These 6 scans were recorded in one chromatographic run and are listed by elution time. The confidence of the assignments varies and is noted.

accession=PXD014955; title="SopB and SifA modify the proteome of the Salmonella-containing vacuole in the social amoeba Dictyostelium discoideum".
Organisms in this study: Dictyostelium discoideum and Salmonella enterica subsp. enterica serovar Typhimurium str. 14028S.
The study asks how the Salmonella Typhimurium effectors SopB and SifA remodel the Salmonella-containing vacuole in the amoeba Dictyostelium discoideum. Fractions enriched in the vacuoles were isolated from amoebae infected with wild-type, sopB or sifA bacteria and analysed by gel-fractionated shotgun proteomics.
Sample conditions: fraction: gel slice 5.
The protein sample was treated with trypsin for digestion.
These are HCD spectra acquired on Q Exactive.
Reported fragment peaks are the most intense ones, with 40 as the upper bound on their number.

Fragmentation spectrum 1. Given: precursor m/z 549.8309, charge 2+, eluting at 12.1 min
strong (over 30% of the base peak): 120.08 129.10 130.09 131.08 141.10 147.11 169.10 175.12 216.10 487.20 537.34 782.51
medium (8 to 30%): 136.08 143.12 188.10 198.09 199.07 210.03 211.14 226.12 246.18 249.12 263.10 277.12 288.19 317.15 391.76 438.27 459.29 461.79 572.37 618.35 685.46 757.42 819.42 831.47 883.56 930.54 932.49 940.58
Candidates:
1. (cam)-TGTPLINVVK, 0.85
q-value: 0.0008
From protein: Peptidase S53 domain-containing protein (DDB_G0290333, Q54G77)
Protein's organism: Dictyostelium discoideum
Residues whose order the peaks leave open: N7-V8
Peak assignments: y1-H2O 129.10 | y1-NH3 130.09 | a1 131.08 | y1 147.11 | a2 188.10 | b2-H2O 198.09 | int(PL) 211.14 | b2 216.10 | y2 246.18 | b3 317.15 | y7 2+ 391.76 | int(PLIN) 438.27 | y4 459.29 | y9-H2O 2+ 461.79 | int(PLINV) 537.34 | y5 572.37 | y6 685.46 | y7 782.51 | y8 883.56 | y9 940.58

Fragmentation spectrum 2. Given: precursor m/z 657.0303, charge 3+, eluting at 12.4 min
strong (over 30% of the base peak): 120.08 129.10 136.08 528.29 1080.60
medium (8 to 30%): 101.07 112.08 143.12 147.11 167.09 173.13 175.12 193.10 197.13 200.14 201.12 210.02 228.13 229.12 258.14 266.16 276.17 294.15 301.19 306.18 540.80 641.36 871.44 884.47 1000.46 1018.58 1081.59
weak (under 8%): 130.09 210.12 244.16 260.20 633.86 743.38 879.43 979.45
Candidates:
1. KAS(fo)AVEFKPVVQVQEGPK, 0.15
2. (fo)-KASAVEFKPVVQVQEGPK, 0.10
3. K(fo)ASAVEFKPVVQVQEGPK, 0.10
Peak assignments for the leading candidate: immonium Q 101.07 | immonium F 120.08 | y1-H2O 129.10 | y1-NH3 130.09 | y1 147.11 | b2 200.14 | y2 244.16 | y3 301.19 | y10 2+ 540.80 | y8 884.47 | y10 1080.60

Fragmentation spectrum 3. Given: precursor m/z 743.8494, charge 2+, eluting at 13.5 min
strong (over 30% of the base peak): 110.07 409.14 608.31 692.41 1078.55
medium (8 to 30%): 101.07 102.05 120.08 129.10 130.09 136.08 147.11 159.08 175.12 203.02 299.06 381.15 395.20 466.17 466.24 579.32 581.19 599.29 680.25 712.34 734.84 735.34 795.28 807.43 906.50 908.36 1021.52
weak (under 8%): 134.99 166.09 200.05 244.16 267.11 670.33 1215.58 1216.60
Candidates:
1. (fo)-NEHGDVDIIAGYR, 0.90
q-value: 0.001
From protein: Glutamate dehydrogenase, mitochondrial (gluD, Q54KB7)
Protein's organism: Dictyostelium discoideum
Residues whose order the peaks leave open: N1-E2, G11-Y12
Peak assignments: immonium E 102.05 | immonium H 110.07 | immonium Y 136.08 | y1 175.12 | int(EH) 267.11 | a3 381.15 | y3 395.20 | b3 409.14 | b4 466.17 | y4 466.24 | y5 579.32 | b5 581.19 | y11-H2O 2+ 599.29 | y11 2+ 608.31 | b6 680.25 | y6 692.41 | prec-H2O 2+ 734.84 | prec-NH3 2+ 735.34 | b7 795.28 | y7 807.43 | y8 906.50 | b8 908.36 | y9 1021.52 | y10 1078.55

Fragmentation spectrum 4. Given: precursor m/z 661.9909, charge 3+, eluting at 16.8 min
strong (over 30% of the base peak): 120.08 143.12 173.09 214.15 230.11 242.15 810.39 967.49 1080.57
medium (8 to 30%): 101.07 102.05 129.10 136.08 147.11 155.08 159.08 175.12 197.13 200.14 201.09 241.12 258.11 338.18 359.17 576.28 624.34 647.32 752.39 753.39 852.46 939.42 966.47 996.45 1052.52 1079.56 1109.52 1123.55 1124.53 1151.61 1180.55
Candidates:
1. (cam)-AEQFTQVALEYATHYR, 0.30
2. AE(cam)QFTQVALEYATHYR, 0.30
3. AEQFTQVALE(cam)YATHYR, 0.10
Peak assignments for the leading candidate: a1 101.07 | immonium E 102.05 | immonium F 120.08 | immonium Y 136.08 | y1 175.12 | a2 230.11 | b2 258.11 | y2 338.18 | y4 576.28 | y5 647.32 | y6 810.39 | y7 939.42 | y8 1052.52 | y9 1123.55

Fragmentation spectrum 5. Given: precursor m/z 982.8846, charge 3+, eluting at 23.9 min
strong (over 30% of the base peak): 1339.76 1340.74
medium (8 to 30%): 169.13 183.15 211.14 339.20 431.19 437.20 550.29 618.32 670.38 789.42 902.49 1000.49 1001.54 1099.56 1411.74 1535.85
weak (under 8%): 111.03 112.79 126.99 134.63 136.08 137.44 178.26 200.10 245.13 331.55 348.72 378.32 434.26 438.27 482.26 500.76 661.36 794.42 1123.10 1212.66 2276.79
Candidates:
1. PFPLYPGEVVIAQPVPLQVIQTNSALR, 0.90
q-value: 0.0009
From protein: Major vault protein beta (mvpB, P54659)
Protein's organism: Dictyostelium discoideum
Residues whose order the peaks leave open: P1-F2, P3-Y5, P6-I11, A12-Q13, P14-V15, P16-V19, T22-R27
Peak assignments: immonium Y 136.08 | int(PL-CO) 183.15 | int(AQ) 200.10 | int(PL) 211.14 | b2 245.13 | int(PLQ) 339.20 | int(VPLQ) 438.27 | int(PGEVV) 482.26 | b5 618.32 | y6 661.36 | y12 2+ 670.38 | y7 789.42 | y8 902.49 | b11 1212.66 | y12 1339.76 | b13 1411.74

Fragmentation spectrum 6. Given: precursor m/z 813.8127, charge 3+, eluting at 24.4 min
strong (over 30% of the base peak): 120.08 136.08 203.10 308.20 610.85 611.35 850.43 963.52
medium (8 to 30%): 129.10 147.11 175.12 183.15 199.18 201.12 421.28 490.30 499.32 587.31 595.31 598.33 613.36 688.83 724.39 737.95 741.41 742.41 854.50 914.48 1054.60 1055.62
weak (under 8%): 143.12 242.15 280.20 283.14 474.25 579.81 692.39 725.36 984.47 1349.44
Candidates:
1. DLVLSHNALPPLLSLLQNPAAIK with an M+2 precursor, 0.90
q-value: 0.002
From protein: Importin subunit alpha-B (DDB_G0272318, Q76P29)
Protein's organism: Dictyostelium discoideum
Residues whose order the peaks leave open: D1-V3, L4-A8, P10-L13, S14-L15, P19-I22
Peak assignments: y1-H2O 129.10 | y1 147.11 | a2 201.12 | int(LPP) 308.20 | int(LPPL) 421.28 | y5 499.32 | y6 613.36 | b13 2+ 692.39 | y7-NH3 724.39 | y14 2+ 737.95 | y7 741.41 | y7 M+1 742.41 | b8 850.43 | y8 854.50 | b9 963.52 | y10 1054.60 | y20 2+ 1055.62